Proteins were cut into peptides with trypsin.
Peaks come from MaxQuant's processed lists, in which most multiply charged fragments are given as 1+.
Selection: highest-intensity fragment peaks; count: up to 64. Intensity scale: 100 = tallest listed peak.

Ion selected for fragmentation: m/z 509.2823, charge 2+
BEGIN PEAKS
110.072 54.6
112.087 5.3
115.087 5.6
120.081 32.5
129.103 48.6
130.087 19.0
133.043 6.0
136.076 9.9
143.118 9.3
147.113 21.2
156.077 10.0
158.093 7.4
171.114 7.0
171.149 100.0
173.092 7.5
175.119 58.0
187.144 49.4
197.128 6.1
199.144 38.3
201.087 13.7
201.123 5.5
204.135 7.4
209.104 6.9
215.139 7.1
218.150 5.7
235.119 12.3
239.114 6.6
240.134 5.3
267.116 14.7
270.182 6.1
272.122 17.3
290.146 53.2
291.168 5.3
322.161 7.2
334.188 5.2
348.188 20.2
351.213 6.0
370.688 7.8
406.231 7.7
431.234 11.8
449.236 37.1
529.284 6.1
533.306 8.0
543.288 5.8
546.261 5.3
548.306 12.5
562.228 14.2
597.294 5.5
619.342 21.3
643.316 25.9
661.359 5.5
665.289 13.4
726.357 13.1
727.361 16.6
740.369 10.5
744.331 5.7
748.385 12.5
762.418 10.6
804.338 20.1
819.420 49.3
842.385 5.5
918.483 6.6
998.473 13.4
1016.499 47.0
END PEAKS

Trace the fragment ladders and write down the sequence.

Precursor neutral mass is 1016.550 Da (m/z 509.2823, charge state 2+).

y series from the C-terminal end, starting value H2O + H+ (19.018):
y1 147.113: +128.095 = K
y2 204.135: +57.022 = G
y3 291.168: +87.033 = S
y4 348.188: +57.020 = G
y5 449.236: +101.048 = T
y6 548.306: +99.070 = V
y7 619.342: +71.036 = A
y8 748.385: +129.043 = E
y9 819.420: +71.035 = A
y10 918.483: +99.063 = V
MH+ exceeds the last y ion by 99.07, corresponding to V

b series, read from the N-terminus, starting from a proton (1.007):
b2 199.144: +198.137 = possibly V + V
b3 270.182: +71.038 = A

The peptide assignment is VVAEAVTGSGK, for which the calculated mass is 1016.550 Da.

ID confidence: 99%
Fragment matches:
mz,ion
147.113,y1
204.135,y2
291.168,y3
348.188,y4
449.236,y5
548.306,y6
619.342,y7
748.385,y8
819.420,y9
918.483,y10
199.144,b2
270.182,b3
129.103,y1-H2O
130.087,y1-NH3
171.149,a2
272.122,int. AEA